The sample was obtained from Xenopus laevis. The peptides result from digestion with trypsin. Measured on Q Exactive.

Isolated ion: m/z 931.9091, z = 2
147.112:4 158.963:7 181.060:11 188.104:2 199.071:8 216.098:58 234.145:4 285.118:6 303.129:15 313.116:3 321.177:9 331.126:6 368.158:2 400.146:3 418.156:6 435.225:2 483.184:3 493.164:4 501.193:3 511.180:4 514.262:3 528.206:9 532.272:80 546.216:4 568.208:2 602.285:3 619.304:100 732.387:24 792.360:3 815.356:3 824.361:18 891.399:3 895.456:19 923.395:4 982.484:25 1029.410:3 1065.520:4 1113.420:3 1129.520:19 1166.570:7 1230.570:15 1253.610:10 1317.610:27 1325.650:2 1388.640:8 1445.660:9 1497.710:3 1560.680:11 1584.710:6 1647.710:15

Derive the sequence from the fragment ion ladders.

Precursor: m/z 931.9091; charge: 2+; neutral mass: 1861.804 Da.

y series (read from the C-terminus; start 19.018, water plus a proton):
y1 147.112: +128.094 = K
y2 234.145: +87.033 = S
y3 321.177: +87.032 = S
y4 435.225: +114.048 = N
y5 532.272: +97.047 = P
y6 619.304: +87.032 = S
y7 732.387: +113.083 = L/I
y8 895.456: +163.069 = Y
y9 982.484: +87.028 = S
y10 1129.520: +147.036 = M(+15.99)
y11 1230.570: +101.050 = T
y12 1317.610: +87.040 = S
y13 1388.640: +71.030 = A
y14 1445.660: +57.020 = G
y15 1560.680: +115.020 = possibly D
y16 1647.710: +87.030 = S
Taking the last y ion from MH+ leaves 215.10 = a gap that could be N + T, or Q + S

b ladder, read from the N-terminal end, beginning with a proton (1.007):
b2 216.098: +215.091 = a gap that could be N + T, or Q + S
b3 303.129: +87.031 = S
b4 418.156: +115.027 = possibly D
b? 546.216: +128.060 = a gap that could be Q, or A + G

These steps get as far as [gap 215.091]S[gap 115.027]GASTM[+15.9949]SYLSPNSSK, leaving the gaps open. I and L are not distinguished.

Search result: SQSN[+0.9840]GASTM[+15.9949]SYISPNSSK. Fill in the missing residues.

215.091 = SQ (calculated 215.091)
115.027 = N[+0.9840] (calculated 115.027)
Its calculated mass is 1861.800 Da, and the precursor gives 1861.804.

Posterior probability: 0.99
Fragment assignments: y1 147.112 | y2 234.145 | y3 321.177 | y4 435.225 | y5 532.272 | y6 619.304 | y7 732.387 | y8 895.456 | y9 982.484 | y10 1129.520 | y11 1230.570 | y12 1317.610 | y13 1388.640 | y14 1445.660 | y15 1560.680 | y16 1647.710 | y16 2+ 824.361 | b2 216.098 | b3 303.129 | b4 418.156 | b6 546.216 | y5-H2O 514.262 | y6-NH3 602.285 | y10-CH4SO 1065.520 | y11-CH4SO 1166.570 | y16-CH4SO 2+ 792.360 | y16-H2O 2+ 815.356 | b2-NH3 199.071 | b3-H2O 285.118 | b4-H2O 400.146 | b6-H2O 528.206 | b11-H2O 1113.420 | a2 188.104 | precursor-NH3 2+ 923.395 | int(QSN[+0.9840]-H2O) 313.116 | int(QSN[+0.9840]) 331.126